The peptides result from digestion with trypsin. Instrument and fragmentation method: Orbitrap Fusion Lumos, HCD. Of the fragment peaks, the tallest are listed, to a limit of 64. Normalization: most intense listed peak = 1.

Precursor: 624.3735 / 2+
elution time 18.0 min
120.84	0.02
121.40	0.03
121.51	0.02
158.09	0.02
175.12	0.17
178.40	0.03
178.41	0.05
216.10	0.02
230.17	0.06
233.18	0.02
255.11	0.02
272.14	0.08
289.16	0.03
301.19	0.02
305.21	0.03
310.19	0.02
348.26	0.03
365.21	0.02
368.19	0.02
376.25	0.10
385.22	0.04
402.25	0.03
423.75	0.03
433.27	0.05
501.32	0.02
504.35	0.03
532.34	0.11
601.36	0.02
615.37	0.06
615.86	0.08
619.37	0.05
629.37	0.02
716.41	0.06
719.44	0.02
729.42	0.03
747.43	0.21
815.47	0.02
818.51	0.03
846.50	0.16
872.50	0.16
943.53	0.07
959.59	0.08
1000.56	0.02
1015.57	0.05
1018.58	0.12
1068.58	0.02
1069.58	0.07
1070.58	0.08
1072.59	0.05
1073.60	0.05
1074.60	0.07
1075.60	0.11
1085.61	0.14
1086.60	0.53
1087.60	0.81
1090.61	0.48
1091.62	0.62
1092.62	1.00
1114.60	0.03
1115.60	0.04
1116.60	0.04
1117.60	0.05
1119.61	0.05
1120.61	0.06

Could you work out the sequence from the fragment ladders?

Precursor: m/z 624.3735; charge: 2+; neutral mass: 1246.732 Da.

y series, read from the C-terminus, beginning at water plus a proton (19.018):
y1 175.12: +156.10 = R
y2 289.16: +114.04 = N
y3 402.25: +113.09 = L/I
y4 501.32: +99.07 = V
y5 629.37: +128.05 = Q
y6 716.41: +87.04 = S
y7 815.47: +99.06 = V
y8 872.50: +57.03 = G
Remainder from the last y ion to MH+: 375.24 = A with the terminal +304.21

b series, read from the N-terminus, starting from a proton (1.007):
b1 376.25: +375.24 = A with the terminal +304.21
b2 433.27: +57.02 = G
b3 532.34: +99.07 = V
b4 619.37: +87.03 = S
b5 747.43: +128.06 = Q
b6 846.50: +99.07 = V
b7 959.59: +113.09 = L/I
MH+ minus water minus the last b ion: 270.14 = a gap, perhaps N + R

The peptide assignment is [TMTpro]-AGVSQVLNR, for which the calculated mass is 1246.732 Da. Telling L from I takes more than these masses.

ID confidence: 99%
Peaks accounted for:
m/z 158.09: y1-NH3
m/z 175.12: y1
m/z 272.14: y2-NH3
m/z 289.16: y2
m/z 305.21: intact tag
m/z 348.26: a1
m/z 376.25: b1
m/z 385.22: y3-NH3
m/z 402.25: y3
m/z 433.27: b2
m/z 501.32: y4
m/z 504.35: a3
m/z 532.34: b3
m/z 601.36: b4-H2O
m/z 615.37: parent-H2O^2
m/z 615.86: parent-NH3^2
m/z 619.37: b4
m/z 629.37: y5
m/z 716.41: y6
m/z 719.44: a5
m/z 729.42: b5-H2O
m/z 747.43: b5
m/z 815.47: y7
m/z 818.51: a6
m/z 846.50: b6
m/z 872.50: y8
m/z 959.59: b7